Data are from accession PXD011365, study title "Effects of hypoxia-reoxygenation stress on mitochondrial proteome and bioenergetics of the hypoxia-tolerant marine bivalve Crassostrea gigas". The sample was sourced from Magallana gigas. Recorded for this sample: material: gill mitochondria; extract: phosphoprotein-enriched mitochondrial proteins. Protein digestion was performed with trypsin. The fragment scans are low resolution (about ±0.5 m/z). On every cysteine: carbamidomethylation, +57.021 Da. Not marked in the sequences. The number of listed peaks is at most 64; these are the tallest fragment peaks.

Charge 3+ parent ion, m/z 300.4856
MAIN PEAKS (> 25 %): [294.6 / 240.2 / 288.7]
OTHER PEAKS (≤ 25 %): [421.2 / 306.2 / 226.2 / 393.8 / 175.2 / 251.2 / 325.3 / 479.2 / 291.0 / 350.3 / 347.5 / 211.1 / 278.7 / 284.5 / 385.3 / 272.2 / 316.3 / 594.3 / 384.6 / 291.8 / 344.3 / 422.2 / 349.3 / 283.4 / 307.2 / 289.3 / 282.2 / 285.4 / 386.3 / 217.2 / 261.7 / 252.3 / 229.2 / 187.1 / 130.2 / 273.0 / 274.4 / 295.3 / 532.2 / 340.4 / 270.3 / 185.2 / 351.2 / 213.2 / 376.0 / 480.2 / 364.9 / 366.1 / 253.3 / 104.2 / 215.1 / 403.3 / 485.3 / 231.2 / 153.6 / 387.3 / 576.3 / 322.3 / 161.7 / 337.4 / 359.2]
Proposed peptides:
#1 IHVEDMR	0.99
Modifications: none
Molecular formula: C37H62N12O12S
Theoretical neutral mass: 898.4331 Da
Precursor error: +2.1 ppm
Explained intensity: 68%
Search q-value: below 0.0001
Measured neutral mass: 898.435 Da
Order not shown by the fragments: none
Fragment ions: 294.6 precursor-H2O+++, 240.2 b4++, 288.7 b5-H2O++, 421.2 y3, 306.2 y2, 393.8 y6++, 175.2 y1, 251.2 b2, 325.3 y5++, 479.2 b4, 350.3 b3, 211.1 y3++, 594.3 b5, 422.2 y3 isotope, 351.2 b3 isotope, 480.2 b4 isotope